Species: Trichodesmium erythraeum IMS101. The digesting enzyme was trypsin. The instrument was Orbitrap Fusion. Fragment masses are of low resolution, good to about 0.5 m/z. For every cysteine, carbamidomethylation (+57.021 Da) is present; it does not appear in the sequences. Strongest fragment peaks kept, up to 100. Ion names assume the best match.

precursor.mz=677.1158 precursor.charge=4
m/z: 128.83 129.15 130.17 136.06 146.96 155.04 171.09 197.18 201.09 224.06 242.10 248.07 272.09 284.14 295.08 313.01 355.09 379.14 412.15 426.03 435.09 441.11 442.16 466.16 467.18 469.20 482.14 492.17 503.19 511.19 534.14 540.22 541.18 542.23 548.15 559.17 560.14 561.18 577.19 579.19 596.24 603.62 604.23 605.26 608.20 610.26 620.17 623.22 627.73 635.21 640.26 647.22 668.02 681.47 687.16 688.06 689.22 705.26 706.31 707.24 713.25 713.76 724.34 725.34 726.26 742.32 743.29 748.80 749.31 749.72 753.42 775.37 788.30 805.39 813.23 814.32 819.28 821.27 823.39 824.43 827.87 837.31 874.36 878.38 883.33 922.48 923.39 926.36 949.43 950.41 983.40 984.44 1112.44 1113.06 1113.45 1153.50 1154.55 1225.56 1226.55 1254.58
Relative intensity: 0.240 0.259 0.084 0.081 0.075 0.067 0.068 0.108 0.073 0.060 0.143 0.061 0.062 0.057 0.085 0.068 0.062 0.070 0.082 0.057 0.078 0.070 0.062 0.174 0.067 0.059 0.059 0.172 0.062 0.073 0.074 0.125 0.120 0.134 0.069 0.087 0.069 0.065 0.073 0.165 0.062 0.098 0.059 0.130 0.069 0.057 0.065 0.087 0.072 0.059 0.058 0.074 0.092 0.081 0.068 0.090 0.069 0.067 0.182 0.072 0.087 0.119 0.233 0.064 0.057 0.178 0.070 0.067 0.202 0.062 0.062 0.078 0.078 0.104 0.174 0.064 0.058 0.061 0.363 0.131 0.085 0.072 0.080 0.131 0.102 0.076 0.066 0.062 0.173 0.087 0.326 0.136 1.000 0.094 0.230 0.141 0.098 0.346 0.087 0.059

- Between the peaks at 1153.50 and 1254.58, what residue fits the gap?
  It works out to 101.08, which fits threonine (T) (residue mass 101.05).

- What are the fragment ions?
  [(146.96, "y1"), (171.09, "b2"), (284.14, "b3"), (412.15, "b4 or b9++"), (492.17, "y4"), (577.19, "y11++"), (605.26, "y5"), (623.22, "b7"), (627.73, "y12++"), (706.31, "b8-H2O"), (707.24, "b8-H2O 13C"), (713.76, "y14++"), (724.34, "b8"), (742.32, "y6"), (743.29, "y6 13C"), (749.31, "y15++"), (805.39, "b18++ or b9-H2O"), (813.23, "y7"), (814.32, "y7 13C"), (823.39, "b9"), (824.43, "b9 13C"), (827.87, "y17++"), (883.33, "y18-H2O++ or y27+++"), (922.48, "b10"), (926.36, "y8"), (983.40, "y9"), (984.44, "y9 13C"), (1153.50, "y11"), (1154.55, "y11 13C"), (1254.58, "y12")]

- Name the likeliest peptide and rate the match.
  GLLKPGGTVVEGTAGNTGIGLAHICNAK
Probability: 99%
Alternative assignments: none in contention

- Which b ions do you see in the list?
  b2, b3, b7, b8, b9 and b10.

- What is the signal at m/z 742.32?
  The annotation at m/z 742.32 is y6, which stands for the last 6 residues (HICNAK), charge 1+.

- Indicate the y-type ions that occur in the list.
  y1, y4, y5, y6, y7, y8, y9, y11, y12, y14, y15 and y17.

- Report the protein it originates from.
  cysteine synthase (Tery_4742, Q10VM5), residues 59 to 86.